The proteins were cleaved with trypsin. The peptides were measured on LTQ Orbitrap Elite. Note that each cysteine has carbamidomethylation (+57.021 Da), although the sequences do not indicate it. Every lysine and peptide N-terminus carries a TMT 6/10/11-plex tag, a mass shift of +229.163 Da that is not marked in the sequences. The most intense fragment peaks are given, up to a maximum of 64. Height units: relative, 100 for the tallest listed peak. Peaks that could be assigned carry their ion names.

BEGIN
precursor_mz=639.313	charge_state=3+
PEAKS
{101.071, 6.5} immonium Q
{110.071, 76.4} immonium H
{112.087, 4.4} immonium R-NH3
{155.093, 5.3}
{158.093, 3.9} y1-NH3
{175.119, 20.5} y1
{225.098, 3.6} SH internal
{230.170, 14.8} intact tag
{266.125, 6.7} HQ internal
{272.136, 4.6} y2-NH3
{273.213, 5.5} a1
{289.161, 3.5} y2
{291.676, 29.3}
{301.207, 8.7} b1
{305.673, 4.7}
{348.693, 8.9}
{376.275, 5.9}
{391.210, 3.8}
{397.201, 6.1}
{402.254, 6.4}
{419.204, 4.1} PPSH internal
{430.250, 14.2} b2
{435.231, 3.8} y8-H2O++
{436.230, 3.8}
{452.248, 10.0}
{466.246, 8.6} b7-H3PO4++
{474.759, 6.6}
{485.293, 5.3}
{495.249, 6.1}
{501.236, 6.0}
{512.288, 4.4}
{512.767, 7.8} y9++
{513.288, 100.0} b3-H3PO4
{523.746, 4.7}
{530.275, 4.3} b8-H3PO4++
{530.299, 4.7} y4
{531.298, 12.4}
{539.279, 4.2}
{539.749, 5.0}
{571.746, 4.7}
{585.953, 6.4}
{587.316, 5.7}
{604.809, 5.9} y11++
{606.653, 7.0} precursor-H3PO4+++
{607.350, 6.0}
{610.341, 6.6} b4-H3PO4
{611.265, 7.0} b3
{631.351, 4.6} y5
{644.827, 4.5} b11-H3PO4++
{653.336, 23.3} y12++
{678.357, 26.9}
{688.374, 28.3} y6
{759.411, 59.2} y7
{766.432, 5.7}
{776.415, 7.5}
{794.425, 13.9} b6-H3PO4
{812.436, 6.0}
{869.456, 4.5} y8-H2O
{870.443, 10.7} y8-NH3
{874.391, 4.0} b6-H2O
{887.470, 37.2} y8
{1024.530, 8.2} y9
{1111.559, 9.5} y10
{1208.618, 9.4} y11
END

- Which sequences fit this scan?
  AET(ph)PPSHQAGTQLNR, probability 99%

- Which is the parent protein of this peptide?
  Trinucleotide repeat containing adaptor 6C (Tnrc6c, D3ZRA6), residues 1023 to 1037 (other genes whose proteins hold it: 1).

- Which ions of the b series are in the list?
  b1, b2 and b3.

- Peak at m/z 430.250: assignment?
  m/z: 430.250 | Ion: b2 | Description: the first 2 residues (AE), charge 1+

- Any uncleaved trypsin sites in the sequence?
  Zero.